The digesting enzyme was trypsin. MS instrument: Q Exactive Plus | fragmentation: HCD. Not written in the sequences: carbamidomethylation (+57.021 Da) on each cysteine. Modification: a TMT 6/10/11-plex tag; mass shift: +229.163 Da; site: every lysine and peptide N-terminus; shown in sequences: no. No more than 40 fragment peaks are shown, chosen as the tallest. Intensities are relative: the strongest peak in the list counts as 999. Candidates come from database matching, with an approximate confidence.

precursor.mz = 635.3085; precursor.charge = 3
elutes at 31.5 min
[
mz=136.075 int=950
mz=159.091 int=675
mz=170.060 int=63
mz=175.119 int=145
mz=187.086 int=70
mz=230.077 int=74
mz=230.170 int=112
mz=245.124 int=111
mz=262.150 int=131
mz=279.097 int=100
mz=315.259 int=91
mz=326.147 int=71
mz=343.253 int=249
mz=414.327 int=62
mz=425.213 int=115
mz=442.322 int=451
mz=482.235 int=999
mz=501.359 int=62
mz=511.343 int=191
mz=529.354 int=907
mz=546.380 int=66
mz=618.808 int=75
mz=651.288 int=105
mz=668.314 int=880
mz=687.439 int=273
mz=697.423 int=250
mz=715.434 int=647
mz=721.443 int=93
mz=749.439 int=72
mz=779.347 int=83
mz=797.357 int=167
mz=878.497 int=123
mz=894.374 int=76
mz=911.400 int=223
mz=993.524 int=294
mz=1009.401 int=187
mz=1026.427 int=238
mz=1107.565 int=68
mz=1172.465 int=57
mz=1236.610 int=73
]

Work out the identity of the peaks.
y1 +R 175.119 | y2 +S 262.150 | y3 +Y 425.213 | y4 +G 482.235 | y5 +W 668.314 | y6 +E 797.357 | y7 +N 911.400 | y8 +D 1026.427 | b1 +L 343.253 | b2 +V 442.322 | b3 +S 529.354 | b4 +W 715.434 | b5 +Y 878.497 | b6 +D 993.524 | b7 +N 1107.565 | b8 +E 1236.610 | y2-NH3 245.124 | y5-NH3 651.288 | y5-NH3^2 326.147 | y6-H2O 779.347 | y7-NH3 894.374 | y8-NH3 1009.401 | y9-NH3 1172.465 | b3-H2O 511.343 | b4-H2O 697.423 | a1 315.259 | a2 414.327 | a3 501.359 | a4 687.439 | internal DN 230.077 | internal YD 279.097 | immonium Y 136.075 | immonium W 159.091 | whole tag 230.170

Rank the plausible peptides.
LVSWYDNEWGYSR (prob. 0.99)